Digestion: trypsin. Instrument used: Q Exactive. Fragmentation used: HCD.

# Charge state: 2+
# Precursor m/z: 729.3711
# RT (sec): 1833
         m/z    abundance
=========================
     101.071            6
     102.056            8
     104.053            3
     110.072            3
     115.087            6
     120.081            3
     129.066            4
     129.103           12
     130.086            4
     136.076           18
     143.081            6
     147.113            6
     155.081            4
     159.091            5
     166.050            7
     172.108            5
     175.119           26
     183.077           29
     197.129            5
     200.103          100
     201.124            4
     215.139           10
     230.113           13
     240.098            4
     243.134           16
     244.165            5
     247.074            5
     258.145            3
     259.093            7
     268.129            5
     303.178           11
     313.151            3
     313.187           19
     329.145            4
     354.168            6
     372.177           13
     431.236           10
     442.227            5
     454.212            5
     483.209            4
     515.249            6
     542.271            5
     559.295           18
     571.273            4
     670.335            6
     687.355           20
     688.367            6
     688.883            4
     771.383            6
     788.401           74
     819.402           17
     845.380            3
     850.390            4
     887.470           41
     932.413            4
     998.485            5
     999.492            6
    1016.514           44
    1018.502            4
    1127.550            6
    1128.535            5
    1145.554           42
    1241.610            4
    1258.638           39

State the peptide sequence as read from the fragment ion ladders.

Neutral precursor mass: 1456.728 Da, from m/z 729.3711 at charge 2+.

y ladder, starting at 19.018 for water plus a proton, read from the C-terminus:
y1 175.119: +156.101 = R
y2 303.178: +128.059 = Q
y3 431.236: +128.058 = Q
y4 559.295: +128.059 = Q
y5 687.355: +128.060 = Q
y6 788.401: +101.046 = T
y7 887.470: +99.069 = V
y8 1016.514: +129.044 = E
y9 1145.554: +129.040 = E
y10 1258.638: +113.084 = L/I
What remains between the final y ion and the whole peptide (MH+)? 199.10 = a mass that would fit A + Q

From the N-terminus, the b series, with one proton (1.007) as its origin:
b2 200.103: +199.096 = a mass that would fit A + Q
b3 313.187: +113.084 = L/I
b4 442.227: +129.040 = E
b5 571.273: +129.046 = E
b6 670.335: +99.062 = V
b7 771.383: +101.048 = T

These steps get as far as <gap 199.096>LEEVTQQQQR, leaving the gaps open. L is written for L/I.

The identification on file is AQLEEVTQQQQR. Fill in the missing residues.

AQ accounts for the 199.096 gap (calc. 199.096).
Total: 1456.727 Da calculated, 1456.728 Da from the precursor.

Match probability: 99%
What each peak is:
175.119  y1
303.178  y2
431.236  y3
559.295  y4
687.355  y5
788.401  y6
887.470  y7
1016.514  y8
1145.554  y9
1258.638  y10
200.103  b2
313.187  b3
442.227  b4
571.273  b5
670.335  b6
771.383  b7
542.271  y4-NH3
999.492  y8-NH3
1127.550  y9-H2O
1128.535  y9-NH3
1241.610  y10-NH3
183.077  b2-NH3
172.108  a2
201.124  int. VT
215.139  int. LE-CO
230.113  int. TQ
243.134  int. LE
259.093  int. EE
354.168  int. LEE-H2O
372.177  int. LEE
101.071  immonium Q
102.056  immonium E